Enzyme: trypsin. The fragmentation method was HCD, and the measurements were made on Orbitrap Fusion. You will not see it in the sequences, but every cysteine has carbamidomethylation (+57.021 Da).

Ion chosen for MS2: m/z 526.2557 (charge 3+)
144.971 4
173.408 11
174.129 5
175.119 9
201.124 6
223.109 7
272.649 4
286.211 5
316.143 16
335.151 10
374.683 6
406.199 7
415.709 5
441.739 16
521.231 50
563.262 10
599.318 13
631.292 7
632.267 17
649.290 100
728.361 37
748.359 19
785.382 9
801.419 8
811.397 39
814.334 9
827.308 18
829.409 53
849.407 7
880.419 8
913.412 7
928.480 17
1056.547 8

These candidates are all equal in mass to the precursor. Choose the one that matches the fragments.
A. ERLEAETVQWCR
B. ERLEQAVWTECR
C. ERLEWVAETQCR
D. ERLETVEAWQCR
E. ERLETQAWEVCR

Candidate A: ERLEAETVQWCR.

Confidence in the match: confident, 99%
Identified fragments: y1 175.12, int(TV) 201.12, y2 335.15, y5 2+ 374.68, b7-H2O 2+ 406.20, y3 521.23, b5 599.32, y4-NH3 632.27, y4 649.29, b6 728.36, y5 748.36, a7 801.42, b7-H2O 811.40, b7 829.41, y6 849.41, b8 928.48